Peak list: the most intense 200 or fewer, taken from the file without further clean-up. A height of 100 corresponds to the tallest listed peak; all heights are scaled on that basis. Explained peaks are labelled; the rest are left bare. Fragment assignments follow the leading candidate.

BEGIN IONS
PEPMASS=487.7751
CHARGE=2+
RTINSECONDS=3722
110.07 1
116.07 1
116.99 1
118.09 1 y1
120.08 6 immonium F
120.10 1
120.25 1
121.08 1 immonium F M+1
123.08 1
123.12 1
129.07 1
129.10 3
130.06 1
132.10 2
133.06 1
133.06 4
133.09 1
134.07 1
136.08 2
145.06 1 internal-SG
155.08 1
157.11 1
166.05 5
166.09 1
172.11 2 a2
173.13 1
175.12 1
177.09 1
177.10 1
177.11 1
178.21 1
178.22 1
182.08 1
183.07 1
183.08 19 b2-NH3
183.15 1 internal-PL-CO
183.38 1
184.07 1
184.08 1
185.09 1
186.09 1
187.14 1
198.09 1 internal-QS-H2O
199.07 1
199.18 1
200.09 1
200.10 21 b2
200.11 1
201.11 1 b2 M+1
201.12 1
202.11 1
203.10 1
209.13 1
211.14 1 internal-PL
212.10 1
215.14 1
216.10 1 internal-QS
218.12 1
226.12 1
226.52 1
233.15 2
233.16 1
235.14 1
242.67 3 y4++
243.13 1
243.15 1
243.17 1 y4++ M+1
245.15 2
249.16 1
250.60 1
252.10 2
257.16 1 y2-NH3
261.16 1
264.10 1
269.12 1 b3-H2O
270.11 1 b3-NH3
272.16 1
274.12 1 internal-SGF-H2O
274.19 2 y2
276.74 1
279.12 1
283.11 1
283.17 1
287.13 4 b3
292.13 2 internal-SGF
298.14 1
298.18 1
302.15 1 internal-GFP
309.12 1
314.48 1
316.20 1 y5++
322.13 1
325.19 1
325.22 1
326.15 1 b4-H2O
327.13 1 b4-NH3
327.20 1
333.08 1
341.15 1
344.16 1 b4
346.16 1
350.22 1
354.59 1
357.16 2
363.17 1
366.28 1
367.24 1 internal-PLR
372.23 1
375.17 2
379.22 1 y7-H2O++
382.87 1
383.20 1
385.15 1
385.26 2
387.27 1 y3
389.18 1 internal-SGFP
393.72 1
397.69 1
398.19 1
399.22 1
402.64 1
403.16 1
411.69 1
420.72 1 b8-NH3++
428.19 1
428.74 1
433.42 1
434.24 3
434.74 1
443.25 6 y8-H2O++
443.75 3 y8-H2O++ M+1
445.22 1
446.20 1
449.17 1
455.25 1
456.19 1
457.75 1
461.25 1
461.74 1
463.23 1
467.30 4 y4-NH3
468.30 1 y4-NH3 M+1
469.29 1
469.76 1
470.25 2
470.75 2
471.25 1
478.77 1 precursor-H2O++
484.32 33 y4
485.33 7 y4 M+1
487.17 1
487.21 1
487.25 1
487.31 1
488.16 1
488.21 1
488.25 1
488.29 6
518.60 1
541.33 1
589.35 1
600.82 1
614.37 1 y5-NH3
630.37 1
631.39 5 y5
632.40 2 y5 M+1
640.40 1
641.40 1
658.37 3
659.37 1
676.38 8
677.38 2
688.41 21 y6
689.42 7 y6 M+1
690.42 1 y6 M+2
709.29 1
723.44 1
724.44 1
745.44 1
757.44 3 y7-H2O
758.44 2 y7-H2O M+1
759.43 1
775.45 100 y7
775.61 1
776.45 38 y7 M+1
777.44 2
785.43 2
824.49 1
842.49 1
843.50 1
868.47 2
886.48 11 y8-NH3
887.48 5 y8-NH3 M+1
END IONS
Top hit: AQSGFPLRV 0.99
Intensity explained: 70% | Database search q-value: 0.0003 | Protein's organism: Homo sapiens | Measured neutral mass: 973.536 Da | Residues whose order the peaks leave open: A1-Q2

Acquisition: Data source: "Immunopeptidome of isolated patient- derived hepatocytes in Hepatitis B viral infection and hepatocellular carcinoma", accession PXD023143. In terms of species, the sample is from Homo sapiens. Sample conditions: extract: HLA-I bound peptides (immunoprecipitation). Digestion protocol: none (no protease). Data were collected with HCD fragmentation on Orbitrap Fusion Lumos.